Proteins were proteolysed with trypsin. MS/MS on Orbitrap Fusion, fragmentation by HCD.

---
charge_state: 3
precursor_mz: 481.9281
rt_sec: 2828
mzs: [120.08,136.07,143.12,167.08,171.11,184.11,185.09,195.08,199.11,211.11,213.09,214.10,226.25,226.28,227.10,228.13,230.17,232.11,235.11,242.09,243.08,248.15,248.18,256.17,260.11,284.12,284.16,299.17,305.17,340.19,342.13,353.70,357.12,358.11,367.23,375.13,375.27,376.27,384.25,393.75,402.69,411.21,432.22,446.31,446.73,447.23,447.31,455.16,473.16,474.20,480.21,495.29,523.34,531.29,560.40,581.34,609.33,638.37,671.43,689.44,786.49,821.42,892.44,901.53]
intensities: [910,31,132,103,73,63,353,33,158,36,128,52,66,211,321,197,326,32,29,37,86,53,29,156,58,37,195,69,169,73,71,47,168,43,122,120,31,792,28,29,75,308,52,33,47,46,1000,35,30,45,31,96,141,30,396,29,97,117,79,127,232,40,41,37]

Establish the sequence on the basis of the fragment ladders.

The precursor at m/z 481.9281, charge 3+, has a neutral mass of 1442.762 Da.

From the C-terminus, the y series, with water plus one proton (19.018) as its origin:
y1 376.27: +357.25 = K(+229.16)
y2 447.31: +71.04 = A
y3 560.40: +113.09 = L/I
y4 689.44: +129.04 = E
y5 786.49: +97.05 = P
y6 901.53: +115.04 = D
From the last y ion to the intact peptide (MH+): 542.24 = a gap, left open

b series, read from the N-terminus, beginning at a proton (1.007):
b2 185.09: +184.08 = possibly P + S
b3 284.16: +99.07 = V

Joining the ladders at b 284.16 and y 901.53: 259.09 = possibly C(+57.02) + V, or M + Q

Reading, N- to C-terminus: [184.08]V[259.09]DPELAK[TMT6plex] (unresolved stretches are given as masses). L stands for leucine or isoleucine, which have the same mass.

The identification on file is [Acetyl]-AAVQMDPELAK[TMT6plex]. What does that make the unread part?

184.08 Da is [Acetyl]-AA, whose residues add up to 184.085.
259.09 Da is QM, whose residues add up to 259.099.
Whole peptide: calculated 1442.764 Da, measured 1442.762.

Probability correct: 99%
Fragment annotation:
b(2)-H2O+: 167.08
b(2)+: 185.09
tag ion: 230.17
a(3)+: 256.17
b(3)+: 284.16
int. AVQ: 299.17
int. PEL: 340.19
int. DPE: 342.13
int. QMD: 375.13
y(1)+: 376.27
y(5)++: 393.75
y(2)+: 447.31
int. VQMD: 474.20
y(3)+: 560.40
y(4)-H2O+: 671.43
y(4)+: 689.44
y(5)+: 786.49
y(6)+: 901.53